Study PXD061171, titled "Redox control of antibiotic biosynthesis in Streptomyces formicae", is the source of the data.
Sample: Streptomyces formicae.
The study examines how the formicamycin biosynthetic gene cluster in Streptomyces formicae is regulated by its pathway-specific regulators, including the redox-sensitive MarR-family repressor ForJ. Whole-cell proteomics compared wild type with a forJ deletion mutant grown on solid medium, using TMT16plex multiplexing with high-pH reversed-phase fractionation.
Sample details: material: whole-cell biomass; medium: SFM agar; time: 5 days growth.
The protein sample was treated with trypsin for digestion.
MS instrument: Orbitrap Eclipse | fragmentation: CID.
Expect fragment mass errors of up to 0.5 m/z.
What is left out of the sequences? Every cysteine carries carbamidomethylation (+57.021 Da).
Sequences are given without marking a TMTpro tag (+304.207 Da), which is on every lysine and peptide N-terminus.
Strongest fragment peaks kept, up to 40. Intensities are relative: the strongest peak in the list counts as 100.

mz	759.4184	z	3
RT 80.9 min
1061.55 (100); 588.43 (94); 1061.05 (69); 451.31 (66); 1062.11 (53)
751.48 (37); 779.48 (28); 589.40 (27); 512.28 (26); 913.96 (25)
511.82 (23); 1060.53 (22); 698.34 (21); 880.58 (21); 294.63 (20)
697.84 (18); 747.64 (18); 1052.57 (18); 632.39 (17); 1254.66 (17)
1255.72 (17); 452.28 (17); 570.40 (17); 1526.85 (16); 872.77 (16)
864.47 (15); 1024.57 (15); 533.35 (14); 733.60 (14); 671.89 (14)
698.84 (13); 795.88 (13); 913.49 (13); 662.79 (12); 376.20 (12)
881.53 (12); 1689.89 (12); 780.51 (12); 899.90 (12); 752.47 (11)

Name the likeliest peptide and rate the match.
1) LDVFTTGTDSALYHK, probability 99%

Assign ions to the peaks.
451.31 [y1], 588.43 [y2], 294.63 [y2 2+], 751.48 [y3], 376.20 [y3 2+], 864.47 [y4], 512.28 [y6 2+], 872.77 [y13 2+], 533.35 [b2], 632.39 [b3], 779.48 [b4], 880.58 [b5], 1254.66 [b9], 913.96 [b14 2+], 697.84 [b11-H2O 2+], 570.40 [y2-H2O or b8 2+], 452.28 [y1 isotope], 589.40 [y2 isotope], 752.47 [y3 isotope], 780.51 [b4 isotope], 881.53 [b5 isotope], 1255.72 [b9 isotope]

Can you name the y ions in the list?
y1, y2, y3, y4, y6 and y13.

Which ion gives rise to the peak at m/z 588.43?
m/z 588.43: y2, the last 2 residues (HK), charge 1+.

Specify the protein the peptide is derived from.
Putative sialidase (KY5_7050c, A0A291QKH3), residues 286 to 300.

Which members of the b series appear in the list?
b2, b3, b4, b5, b9 and b14.